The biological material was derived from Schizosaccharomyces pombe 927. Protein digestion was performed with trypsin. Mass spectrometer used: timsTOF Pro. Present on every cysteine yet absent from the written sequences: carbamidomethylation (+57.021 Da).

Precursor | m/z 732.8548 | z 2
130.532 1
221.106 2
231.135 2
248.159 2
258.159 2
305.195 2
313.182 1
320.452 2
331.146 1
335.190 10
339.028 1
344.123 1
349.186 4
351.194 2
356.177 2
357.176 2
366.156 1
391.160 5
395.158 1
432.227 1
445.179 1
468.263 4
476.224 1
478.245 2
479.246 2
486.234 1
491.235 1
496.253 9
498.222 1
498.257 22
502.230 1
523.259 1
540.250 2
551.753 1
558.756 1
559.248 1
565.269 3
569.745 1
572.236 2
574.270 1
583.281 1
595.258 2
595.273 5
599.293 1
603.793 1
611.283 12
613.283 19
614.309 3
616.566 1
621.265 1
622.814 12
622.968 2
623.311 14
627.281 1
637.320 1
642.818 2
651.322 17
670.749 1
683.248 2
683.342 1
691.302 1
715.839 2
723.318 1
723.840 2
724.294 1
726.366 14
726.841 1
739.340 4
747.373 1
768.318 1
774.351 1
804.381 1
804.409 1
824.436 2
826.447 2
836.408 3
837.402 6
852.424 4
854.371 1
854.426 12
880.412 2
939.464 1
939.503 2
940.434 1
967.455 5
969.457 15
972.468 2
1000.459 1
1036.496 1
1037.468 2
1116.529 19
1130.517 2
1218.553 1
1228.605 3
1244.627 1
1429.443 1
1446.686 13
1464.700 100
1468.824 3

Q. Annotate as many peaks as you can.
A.
mz,ion
248.159,y2 +TK
335.190,y3 +S
498.257,y4 +Y
613.283,y5 +D
726.366,y6 +I
854.426,y7 +Q
969.457,y8 +D
1116.529,y9 +F
558.756,y9++
1244.627,y10 +K
622.814,y10++
651.322,y11++ +G
349.186,b3 +YGK
496.253,b4 +F
611.283,b5 +D
739.340,b6 +Q
852.424,b7 +I
967.455,b8 +D
1130.517,b9 +Y
231.135,y2-NH3
595.273,y5-H2O
836.408,y7-H2O
837.402,y7-NH3
476.224,y8-H2O++
614.309,y10-NH3++
642.818,y11-NH3++
478.245,b4-H2O
468.263,a4
824.436,a7
723.840,parent-H2O++
1464.700,parent
357.176,int. DQI
391.160,int. FDQ
623.311,y10++ 13C

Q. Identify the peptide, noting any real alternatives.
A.
  YGKFDQIDYSTK, near certain, 99%

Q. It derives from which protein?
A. Respiratory supercomplex factor 2 homolog C1565.01 (rcf2, Q9P3B2), residues 81 to 92.

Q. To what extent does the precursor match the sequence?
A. Calculated m/z 732.8539 implies an error of +1.2 ppm.

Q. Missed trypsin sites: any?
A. The missed-cleavage count is 1, with no cut after K3.

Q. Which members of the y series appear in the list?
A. y2, y3, y4, y5, y6, y7, y8, y9, y10 and y11.